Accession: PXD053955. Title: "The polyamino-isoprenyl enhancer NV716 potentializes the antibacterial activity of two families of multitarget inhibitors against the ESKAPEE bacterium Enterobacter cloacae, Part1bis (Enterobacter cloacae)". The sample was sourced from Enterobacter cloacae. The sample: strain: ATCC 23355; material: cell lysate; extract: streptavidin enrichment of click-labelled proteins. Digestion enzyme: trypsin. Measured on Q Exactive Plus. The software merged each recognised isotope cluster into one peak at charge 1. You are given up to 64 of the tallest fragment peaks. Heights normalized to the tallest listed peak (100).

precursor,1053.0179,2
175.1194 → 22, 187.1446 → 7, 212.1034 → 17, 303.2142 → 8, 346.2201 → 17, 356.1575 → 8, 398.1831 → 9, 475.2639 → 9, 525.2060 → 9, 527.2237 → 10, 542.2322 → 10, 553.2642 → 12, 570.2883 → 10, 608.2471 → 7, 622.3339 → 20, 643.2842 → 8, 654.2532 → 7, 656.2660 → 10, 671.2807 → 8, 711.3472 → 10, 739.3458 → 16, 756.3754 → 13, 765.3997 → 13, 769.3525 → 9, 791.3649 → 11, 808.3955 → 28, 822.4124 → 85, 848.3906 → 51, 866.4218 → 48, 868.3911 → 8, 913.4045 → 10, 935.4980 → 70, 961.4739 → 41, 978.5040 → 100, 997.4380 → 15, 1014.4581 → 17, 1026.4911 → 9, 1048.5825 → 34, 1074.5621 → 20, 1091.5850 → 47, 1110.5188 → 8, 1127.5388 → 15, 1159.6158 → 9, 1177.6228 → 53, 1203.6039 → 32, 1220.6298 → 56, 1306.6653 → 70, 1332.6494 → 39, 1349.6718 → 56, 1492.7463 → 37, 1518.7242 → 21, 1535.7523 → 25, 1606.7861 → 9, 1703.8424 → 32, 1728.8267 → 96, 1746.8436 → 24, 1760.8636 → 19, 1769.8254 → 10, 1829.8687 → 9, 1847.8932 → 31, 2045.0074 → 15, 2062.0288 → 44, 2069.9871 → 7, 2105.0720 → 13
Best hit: ITSGPNWEEILGGEFEK(carb)R 0.90
Mods: carbamylation on K17; Calculated monoisotopic mass: 2104.0225 Da; Mass error: -0.6 ppm; Share of listed intensity explained: 56%; Protein's organism: Enterobacter cloacae; Measured neutral mass: 2104.021 Da; Stretches of unproven order: I1-G4, P5-N6, L11-G12, G13-E14
Matched peaks: 978.50 (y8), 1728.83 (y14-H2O), 1349.67 (y11), 1220.63 (y10), 848.39 (y7-NH3), 1091.59 (y9), 961.47 (y8-NH3), 1332.65 (y11-NH3), 1203.60 (y10-NH3), 808.40 (y6), 1535.75 (y12), 1746.84 (y14), 175.12 (y1), 1518.72 (y12-NH3), 622.33 (y4), 1074.56 (y9-NH3), 212.10 (internal PN), 346.22 (y2), 1014.46 (b9), 739.35 (b7-NH3), 1127.54 (b10), 756.38 (b7), 553.26 (b6-NH3), 791.36 (y6-NH3), 656.27 (internal PNWEE), 527.22 (internal PNWE), 570.29 (b6), 475.26 (y3), 769.35 (internal PNWEEI), 398.18 (internal PNW), 356.16 (internal SGPN), 868.39 (b8-NH3), 1110.52 (b10-NH3), 187.14 (a2)